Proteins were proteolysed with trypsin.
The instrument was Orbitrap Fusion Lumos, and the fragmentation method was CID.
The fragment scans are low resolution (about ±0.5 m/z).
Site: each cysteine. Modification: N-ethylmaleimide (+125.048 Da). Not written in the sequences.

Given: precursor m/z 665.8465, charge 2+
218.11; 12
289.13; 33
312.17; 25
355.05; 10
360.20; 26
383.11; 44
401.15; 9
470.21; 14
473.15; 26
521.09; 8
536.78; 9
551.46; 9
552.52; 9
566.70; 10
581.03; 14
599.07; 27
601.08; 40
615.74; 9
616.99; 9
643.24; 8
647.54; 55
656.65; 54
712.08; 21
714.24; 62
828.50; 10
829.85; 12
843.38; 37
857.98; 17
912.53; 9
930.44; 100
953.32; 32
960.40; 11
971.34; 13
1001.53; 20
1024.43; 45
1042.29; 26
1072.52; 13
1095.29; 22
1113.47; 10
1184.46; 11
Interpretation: EEAASELQIAAAK
Confidence: confident, 99%
Modifications: none
Chemical formula: C56H95N15O22
Error: +0.6 ppm
Explained intensity: 80%
Bonds covered: 11 of 12
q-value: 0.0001
Neutral mass: 1329.678 Da
Stretches of unproven order: none
Explained peaks:
- y2+, 218.11
- y3+, 289.13
- b3-H2O+, 312.17
- y4+, 360.20
- b4-H2O+, 383.11
- b4+, 401.15
- b5-H2O+, 470.21
- y5+, 473.15
- y11++, 536.78
- b6-H2O+, 599.07
- y6+, 601.08
- b6+, 616.99
- precursor-H2O++, 656.65
- b7-H2O+, 712.08
- y7+, 714.24
- y8+, 843.38
- y9+, 930.44
- b9-H2O+, 953.32
- b9+, 971.34
- y10+, 1001.53
- b10-H2O+, 1024.43
- b10+, 1042.29
- y11+, 1072.52
- b11-H2O+, 1095.29
- b11+, 1113.47
- b12+, 1184.46